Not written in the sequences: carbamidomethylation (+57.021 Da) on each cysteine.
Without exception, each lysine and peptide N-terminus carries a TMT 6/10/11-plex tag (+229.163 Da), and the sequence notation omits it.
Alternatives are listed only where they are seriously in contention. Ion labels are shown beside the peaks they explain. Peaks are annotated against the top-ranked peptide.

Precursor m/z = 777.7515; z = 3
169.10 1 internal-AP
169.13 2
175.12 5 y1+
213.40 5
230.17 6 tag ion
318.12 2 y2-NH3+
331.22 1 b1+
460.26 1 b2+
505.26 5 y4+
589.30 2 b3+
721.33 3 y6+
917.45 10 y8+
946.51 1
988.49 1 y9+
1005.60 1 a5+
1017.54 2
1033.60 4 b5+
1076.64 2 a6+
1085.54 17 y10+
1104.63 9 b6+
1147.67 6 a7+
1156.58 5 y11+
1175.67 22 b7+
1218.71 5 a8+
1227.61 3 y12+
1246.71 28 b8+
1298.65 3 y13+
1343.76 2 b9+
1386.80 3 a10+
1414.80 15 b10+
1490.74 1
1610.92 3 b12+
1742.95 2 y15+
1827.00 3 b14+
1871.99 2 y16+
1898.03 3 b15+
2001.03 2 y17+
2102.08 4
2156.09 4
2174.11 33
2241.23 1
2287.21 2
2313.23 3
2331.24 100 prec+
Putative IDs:
1) TEESKAAAPAPVSEAVCR | 99%
Modified residues: only the fixed ones; Elemental formula: C93[13C]8H169N25[15N]2O33S; Theoretical neutral mass: 2330.2306 Da; Precursor error: +0.9 ppm; Backbone bonds with an ion: 13 of 17; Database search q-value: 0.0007; Protein's organism: Homo sapiens; Residues whose order the peaks leave open: S4-K5, P11-V12, S13-E14, V16-C17

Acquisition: Sample: Homo sapiens. Enzyme: trypsin. Mass spectrometer: Q Exactive HF-X. Fragment peaks have been charge-reduced to 1+ wherever their charge could be determined.